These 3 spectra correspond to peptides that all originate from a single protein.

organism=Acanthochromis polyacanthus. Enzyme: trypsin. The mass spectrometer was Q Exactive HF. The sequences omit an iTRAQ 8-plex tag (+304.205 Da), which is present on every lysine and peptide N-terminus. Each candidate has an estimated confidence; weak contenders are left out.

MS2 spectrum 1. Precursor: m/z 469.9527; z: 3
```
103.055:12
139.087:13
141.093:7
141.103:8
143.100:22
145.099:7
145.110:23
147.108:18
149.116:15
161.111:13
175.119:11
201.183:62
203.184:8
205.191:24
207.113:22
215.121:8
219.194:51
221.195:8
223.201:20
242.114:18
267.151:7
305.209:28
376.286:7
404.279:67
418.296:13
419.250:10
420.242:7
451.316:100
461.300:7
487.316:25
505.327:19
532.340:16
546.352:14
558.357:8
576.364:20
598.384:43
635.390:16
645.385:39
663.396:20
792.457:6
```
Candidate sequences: {"VTASFFK": "99%"}
Explained peaks: 305.209 is cleaved tag; 376.286 is a1; 404.279 is b1; 451.316 is y1; 487.316 is b2-H2O; 505.327 is b2; 558.357 is b3-H2O; 576.364 is b3; 598.384 is y2; 645.385 is b4-H2O; 663.396 is b4; 792.457 is b5-H2O

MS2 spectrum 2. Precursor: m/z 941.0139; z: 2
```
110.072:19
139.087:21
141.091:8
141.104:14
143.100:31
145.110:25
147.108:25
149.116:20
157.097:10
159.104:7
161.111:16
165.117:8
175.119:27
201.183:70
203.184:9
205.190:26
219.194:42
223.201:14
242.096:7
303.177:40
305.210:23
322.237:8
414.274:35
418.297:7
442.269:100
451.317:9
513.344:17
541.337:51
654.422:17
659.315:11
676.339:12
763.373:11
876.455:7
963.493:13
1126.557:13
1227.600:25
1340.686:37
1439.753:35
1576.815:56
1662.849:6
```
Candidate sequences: {"HVITYSLSPFEQR": "99%"}
Explained peaks: 110.072 is immonium H; 175.119 is y1; 303.177 is y2; 305.210 is cleaved tag; 414.274 is a1; 442.269 is b1; 513.344 is a2; 541.337 is b2; 654.422 is b3; 659.315 is y5-NH3; 676.339 is y5; 763.373 is y6; 876.455 is y7; 963.493 is y8; 1126.557 is y9; 1227.600 is y10; 1340.686 is y11; 1439.753 is y12

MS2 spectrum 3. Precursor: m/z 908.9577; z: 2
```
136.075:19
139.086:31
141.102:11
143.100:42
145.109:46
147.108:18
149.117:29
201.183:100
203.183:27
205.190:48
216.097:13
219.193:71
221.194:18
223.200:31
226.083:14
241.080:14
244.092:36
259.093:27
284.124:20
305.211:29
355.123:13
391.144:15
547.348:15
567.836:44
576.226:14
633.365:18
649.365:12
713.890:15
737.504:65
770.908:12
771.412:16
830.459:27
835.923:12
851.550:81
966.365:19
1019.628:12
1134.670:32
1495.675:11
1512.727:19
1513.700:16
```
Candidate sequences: {"KNPADYENEE": "99%"}
Explained peaks: 136.075 is immonium Y; 259.093 is y2-H2O; 284.124 is internal PAD; 305.211 is cleaved tag; 391.144 is y3; 567.836 is b5++; 576.226 is internal PADYE; 649.365 is b6++; 713.890 is b7++; 737.504 is b1; 770.908 is b8++; 771.412 is b8++ iso1; 851.550 is b2; 966.365 is y8; 1019.628 is b4; 1134.670 is b5

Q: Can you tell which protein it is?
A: Cytochrome b-c1 complex subunit 8 (A0A3Q1FU21).

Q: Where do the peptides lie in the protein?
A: HVITYSLSPFEQR (13-25), VTASFFK (42-48), KNPADYENEE (73-82).

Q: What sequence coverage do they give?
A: Coverage 37% (30/82 residues).